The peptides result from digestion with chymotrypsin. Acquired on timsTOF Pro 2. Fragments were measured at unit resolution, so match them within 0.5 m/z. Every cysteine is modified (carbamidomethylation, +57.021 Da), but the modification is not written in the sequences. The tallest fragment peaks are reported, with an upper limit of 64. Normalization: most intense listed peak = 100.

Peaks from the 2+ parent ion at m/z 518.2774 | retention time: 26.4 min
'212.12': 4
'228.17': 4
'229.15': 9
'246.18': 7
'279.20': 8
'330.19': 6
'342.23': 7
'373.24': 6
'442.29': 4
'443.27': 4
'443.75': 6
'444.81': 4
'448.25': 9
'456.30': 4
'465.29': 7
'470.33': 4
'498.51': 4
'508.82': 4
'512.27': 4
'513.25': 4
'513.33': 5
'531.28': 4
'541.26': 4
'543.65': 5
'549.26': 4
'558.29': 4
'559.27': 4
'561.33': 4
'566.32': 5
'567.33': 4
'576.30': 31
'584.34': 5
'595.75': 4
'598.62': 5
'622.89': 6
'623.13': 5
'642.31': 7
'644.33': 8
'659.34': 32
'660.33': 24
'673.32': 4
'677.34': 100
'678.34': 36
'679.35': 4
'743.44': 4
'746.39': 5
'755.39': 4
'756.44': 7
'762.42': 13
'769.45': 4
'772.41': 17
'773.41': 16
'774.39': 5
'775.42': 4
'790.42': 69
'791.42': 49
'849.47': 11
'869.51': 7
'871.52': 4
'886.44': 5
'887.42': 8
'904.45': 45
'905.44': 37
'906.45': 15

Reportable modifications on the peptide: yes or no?
No, none to report.

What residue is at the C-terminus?
Leucine or isoleucine (L/I).

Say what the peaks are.
246.18: y2 +NL
448.25: b4
576.30: b5 +Q
677.34: b6 +T
790.42: b7 +I
904.45: b8 +N
228.17: y2-H2O
229.15: y2-NH3
342.23: y3-NH3
442.29: y4-H2O
558.29: b5-H2O
659.34: b6-H2O
772.41: b7-H2O
886.44: b8-H2O
887.42: b8-NH3
762.42: a7
678.34: b6 13C

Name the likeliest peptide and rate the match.
KGFDQTINL
Assignment confidence: very high, 99%

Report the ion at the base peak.
m/z 677.34 is due to b6, that is, the first 6 residues (KGFDQT), charge 1+.

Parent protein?
U6 snRNA-associated Sm-like protein LSm8 (LSM8, O95777), residues 28 to 36.